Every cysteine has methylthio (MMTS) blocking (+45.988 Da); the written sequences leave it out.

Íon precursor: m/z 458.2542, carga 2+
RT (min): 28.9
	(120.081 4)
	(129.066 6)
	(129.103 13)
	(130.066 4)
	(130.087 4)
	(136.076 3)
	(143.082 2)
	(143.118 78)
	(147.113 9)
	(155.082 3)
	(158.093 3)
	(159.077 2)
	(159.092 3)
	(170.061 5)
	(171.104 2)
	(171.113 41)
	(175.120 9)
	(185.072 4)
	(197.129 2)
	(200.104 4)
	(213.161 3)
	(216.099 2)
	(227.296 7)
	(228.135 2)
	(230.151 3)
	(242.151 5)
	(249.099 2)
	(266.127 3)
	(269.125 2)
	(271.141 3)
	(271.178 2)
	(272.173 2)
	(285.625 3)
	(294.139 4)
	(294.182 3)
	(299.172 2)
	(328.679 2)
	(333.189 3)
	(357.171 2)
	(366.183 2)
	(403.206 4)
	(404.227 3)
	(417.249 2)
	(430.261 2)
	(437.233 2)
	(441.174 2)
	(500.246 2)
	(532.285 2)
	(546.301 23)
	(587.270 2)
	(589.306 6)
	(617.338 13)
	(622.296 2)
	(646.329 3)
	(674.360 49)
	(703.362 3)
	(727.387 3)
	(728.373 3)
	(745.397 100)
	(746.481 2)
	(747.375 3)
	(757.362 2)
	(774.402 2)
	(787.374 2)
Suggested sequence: AVAGASGNLR
Conf.: 0.99
Modified residues: none; Elemental formula: C37H66N14O13; Calculated monoisotopic mass: 914.4934 Da; Intensity explained: 70%; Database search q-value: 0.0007; Stretches of unproven order: A1-V2, S6-L9
Assigned peaks:
m/z 129.066: int(AG)
m/z 143.118: a2
m/z 158.093: y1-NH3
m/z 159.077: int(AS)
m/z 171.113: b2
m/z 175.120: y1
m/z 200.104: int(AGA)
m/z 216.099: int(GAS)
m/z 228.135: int(NL)
m/z 242.151: b3
m/z 271.178: y2-NH3
m/z 299.172: b4
m/z 328.679: y7-H2O^2
m/z 546.301: y5
m/z 617.338: y6
m/z 674.360: y7
m/z 727.387: y8-H2O
m/z 728.373: y8-NH3
m/z 745.397: y8

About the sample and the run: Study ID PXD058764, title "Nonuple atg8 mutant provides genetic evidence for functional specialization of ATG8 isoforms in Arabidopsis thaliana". The sample analysed here came from Arabidopsis thaliana. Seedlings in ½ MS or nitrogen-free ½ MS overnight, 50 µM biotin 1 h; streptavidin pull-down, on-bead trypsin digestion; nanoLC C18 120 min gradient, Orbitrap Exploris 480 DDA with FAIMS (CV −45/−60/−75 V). The sample: strain: Col-0; material: seedlings, 7-day-old; extract: streptavidin pull-down of biotinylated proteins, on-bead trypsin digest. The peptides result from digestion with trypsin. Setup: Orbitrap Exploris 480, HCD.